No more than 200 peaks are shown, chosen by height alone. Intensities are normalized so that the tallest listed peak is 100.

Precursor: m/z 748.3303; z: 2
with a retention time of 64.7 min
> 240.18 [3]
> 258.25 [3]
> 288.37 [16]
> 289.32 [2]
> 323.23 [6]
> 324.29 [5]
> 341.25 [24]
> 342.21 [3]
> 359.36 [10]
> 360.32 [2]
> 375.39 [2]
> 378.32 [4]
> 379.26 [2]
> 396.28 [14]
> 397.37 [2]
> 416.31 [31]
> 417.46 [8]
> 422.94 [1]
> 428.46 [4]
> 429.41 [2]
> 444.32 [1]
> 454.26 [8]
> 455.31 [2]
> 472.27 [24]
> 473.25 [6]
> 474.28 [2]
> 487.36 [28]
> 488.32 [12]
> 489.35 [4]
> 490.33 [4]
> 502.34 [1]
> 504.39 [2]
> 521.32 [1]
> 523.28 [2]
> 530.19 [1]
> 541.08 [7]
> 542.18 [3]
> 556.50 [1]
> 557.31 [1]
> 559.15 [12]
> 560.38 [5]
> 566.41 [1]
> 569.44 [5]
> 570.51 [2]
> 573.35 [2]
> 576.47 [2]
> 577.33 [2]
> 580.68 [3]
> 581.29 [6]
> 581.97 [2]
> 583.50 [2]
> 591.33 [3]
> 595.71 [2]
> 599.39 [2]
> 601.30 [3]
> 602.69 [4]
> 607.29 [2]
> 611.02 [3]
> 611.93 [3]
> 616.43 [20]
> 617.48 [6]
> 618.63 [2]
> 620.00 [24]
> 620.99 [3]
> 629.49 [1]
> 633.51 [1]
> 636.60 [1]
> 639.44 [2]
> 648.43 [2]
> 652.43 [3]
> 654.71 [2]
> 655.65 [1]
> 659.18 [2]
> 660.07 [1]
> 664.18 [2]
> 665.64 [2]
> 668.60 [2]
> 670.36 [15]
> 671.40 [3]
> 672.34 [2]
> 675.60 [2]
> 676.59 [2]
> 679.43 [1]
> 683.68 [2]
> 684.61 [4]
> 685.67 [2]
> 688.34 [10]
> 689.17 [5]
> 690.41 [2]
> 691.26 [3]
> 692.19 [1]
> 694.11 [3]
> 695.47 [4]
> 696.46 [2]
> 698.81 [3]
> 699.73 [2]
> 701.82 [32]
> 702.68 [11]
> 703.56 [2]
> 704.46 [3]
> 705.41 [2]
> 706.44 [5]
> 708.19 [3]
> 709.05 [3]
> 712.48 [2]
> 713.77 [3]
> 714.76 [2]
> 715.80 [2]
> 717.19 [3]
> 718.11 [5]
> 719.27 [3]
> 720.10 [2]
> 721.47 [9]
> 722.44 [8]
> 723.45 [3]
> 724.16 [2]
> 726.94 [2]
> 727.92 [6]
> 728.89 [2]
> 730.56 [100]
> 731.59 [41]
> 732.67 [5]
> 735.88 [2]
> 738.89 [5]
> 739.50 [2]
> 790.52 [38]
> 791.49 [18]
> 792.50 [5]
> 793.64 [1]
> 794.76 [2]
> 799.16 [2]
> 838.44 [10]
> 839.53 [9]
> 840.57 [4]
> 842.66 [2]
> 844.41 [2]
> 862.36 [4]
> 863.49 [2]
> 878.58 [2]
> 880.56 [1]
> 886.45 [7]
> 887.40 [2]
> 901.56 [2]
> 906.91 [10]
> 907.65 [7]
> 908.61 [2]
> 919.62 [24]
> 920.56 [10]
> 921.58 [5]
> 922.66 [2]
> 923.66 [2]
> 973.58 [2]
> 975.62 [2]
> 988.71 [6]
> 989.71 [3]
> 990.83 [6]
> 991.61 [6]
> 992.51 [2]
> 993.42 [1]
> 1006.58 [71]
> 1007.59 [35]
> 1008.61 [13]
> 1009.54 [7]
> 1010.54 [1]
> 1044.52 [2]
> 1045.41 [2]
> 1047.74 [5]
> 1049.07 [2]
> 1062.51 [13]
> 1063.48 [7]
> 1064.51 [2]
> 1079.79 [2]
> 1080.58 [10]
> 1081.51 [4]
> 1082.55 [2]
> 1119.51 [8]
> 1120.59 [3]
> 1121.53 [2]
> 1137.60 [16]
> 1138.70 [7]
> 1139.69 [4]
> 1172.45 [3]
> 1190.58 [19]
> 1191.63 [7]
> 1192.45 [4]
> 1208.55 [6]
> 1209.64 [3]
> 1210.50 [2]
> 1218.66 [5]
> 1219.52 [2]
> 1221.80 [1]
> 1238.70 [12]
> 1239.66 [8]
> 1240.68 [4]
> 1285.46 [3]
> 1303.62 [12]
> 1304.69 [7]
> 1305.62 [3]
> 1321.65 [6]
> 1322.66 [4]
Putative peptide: EQTMSEC(pam)EAGALR [0.90]
Modifications: propionamide on C7
Theoretical neutral mass: 1494.6443 Da
Precursor mass error: +1.2 ppm
Matched intensity: 43%
Backbone bonds with an ion: 10 of 12
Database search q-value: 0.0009
From protein: Complement component C7 (C7, P10643)
Location: 812-824
Observed mass: 1494.646 Da
Order not shown by the fragments: E1-Q2, G10-A11
Peak assignments: y9 at 1006.58, y7 at 790.52, y9 M+1 at 1007.59, y4 at 416.31, y5 at 487.36, b4-18 at 472.27, y8 at 919.62, b3-18 at 341.25, y11^2+ at 620.00, y6 at 616.43, b11-18 at 1190.58, y7 M+1 at 791.49, y2 at 288.37, y10 at 1137.60, b9-18 at 1062.51, y5 M+1 at 488.32, y11 at 1238.70, b12-18 at 1303.62, b6-18 at 688.34, y3 or b3 at 359.36, y8 M+1 at 920.56, b9 at 1080.58, y11 M+1 at 1239.66, y4 M+1 at 417.46, y10 M+1 at 1138.70, b11 at 1208.55, y6 M+1 at 617.48, b12 at 1321.65, b6 at 706.44, b6-18 M+1 at 689.17, b12 M+1 at 1322.66, b9 M+1 at 1081.51, b2-18 at 240.18, b11 M+1 at 1209.64, b2 at 258.25

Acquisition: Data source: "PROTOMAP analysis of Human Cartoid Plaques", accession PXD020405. organism=Homo sapiens. 100 µg protein extract separated on 10% SDS-PAGE; each lane cut into 22 bands, in-gel trypsin digestion; label-free LC-MS/MS on LTQ or LTQ Orbitrap Velos. Protein cleavage by trypsin. Note that fragmentation was by CID. Fragments were measured at unit resolution, so match them within 0.5 m/z.